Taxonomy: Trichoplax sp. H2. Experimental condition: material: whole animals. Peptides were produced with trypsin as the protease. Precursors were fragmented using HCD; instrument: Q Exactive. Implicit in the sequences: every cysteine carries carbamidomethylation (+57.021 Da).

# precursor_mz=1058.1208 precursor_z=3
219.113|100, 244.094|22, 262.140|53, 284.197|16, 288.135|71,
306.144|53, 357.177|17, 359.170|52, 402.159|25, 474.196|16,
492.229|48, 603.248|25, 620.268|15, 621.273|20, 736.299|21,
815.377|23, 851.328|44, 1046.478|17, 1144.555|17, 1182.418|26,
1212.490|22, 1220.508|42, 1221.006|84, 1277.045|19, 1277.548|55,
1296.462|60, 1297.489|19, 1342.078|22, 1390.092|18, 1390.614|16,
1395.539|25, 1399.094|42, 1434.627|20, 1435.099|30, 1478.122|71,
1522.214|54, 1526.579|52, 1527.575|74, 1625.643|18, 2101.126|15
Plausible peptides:
1. FASANEISELSNHFVMVNSEDDDETEDK: 0.99
Modifications: none
Chemical formula: C132H198N34O55S
Theoretical neutral mass: 3171.3462 Da
Mass error: -1.8 ppm
Matched intensity: 73%
Source protein: Thioredoxin domain-containing protein 12 (TRIADDRAFT_59397, B3S4Y8)
Residues: 33-60
Neutral mass: 3171.341 Da
Order not fixed by the main ion series: F1-A2, A4-E6, S8-F14, S19-D21, T25-E26, D27-K28
Matched peaks:
219.113|100 = b2, 244.094|22 = int(NE), 262.140|53 = y2, 284.197|16 = none, 288.135|71 = b3-H2O,
306.144|53 = b3, 357.177|17 = int(NEI), 359.170|52 = b4-H2O, 402.159|25 = int(SANE), 474.196|16 = b5-NH3,
492.229|48 = y4, 603.248|25 = none, 620.268|15 = b6, 621.273|20 = y5, 736.299|21 = y6,
815.377|23 = b15-NH3++, 851.328|44 = y7, 1046.478|17 = none, 1144.555|17 = none, 1182.418|26 = y10,
1212.490|22 = none, 1220.508|42 = y21++, 1221.006|84 = y21++ isotope, 1277.045|19 = y22++, 1277.548|55 = y22++ isotope,
1296.462|60 = y11, 1297.489|19 = none, 1342.078|22 = none, 1390.092|18 = y24-NH3++, 1390.614|16 = none,
1395.539|25 = y12, 1399.094|42 = none, 1434.627|20 = none, 1435.099|30 = none, 1478.122|71 = none,
1522.214|54 = none, 1526.579|52 = y13, 1527.575|74 = y13 isotope, 1625.643|18 = y14, 2101.126|15 = none